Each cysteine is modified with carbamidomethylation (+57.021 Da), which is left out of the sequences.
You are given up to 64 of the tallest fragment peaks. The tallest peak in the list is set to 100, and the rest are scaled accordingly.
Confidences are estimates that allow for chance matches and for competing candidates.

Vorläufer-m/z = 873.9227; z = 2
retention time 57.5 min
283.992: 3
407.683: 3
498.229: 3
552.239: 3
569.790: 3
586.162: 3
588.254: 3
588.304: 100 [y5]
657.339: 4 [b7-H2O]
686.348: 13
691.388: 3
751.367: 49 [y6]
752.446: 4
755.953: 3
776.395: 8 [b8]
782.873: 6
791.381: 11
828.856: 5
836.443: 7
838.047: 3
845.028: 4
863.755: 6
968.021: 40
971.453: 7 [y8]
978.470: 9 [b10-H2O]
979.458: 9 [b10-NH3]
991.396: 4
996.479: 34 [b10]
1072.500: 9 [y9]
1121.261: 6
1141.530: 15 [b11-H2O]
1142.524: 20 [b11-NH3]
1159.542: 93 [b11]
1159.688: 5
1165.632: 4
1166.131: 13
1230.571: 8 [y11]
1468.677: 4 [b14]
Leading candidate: ALFNASATGYYPPDLF (90%)
Mods: none | Molecular formula: C84H115N17O24 | Monoisotopic mass: 1745.8301 Da | Precursor error: +0.4 ppm | Matched intensity: 70% | Bond coverage: 6 of 15 | Observed mass: 1745.831 Da | Cleavage: one end was not made by the enzyme

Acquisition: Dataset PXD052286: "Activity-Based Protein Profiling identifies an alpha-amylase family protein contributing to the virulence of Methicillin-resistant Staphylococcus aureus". Species: Staphylococcus aureus. Activity-based protein profiling was used to find active retaining glycosidases in methicillin-resistant Staphylococcus aureus as possible drug targets. Live USA300 JE2 cells were labelled with a cocktail of three biotinylated glycosidase probes or with DMSO vehicle, in three biological replicates, and the probe-bound proteins were enriched on streptavidin and identified by LC-MS/MS. Candidate enzymes were then tested by CRISPRi silencing for growth, biofilm formation and virulence. Enzymatic digestion was performed using trypsin. For these measurements the instrument was LTQ Orbitrap and fragmentation was done by CID.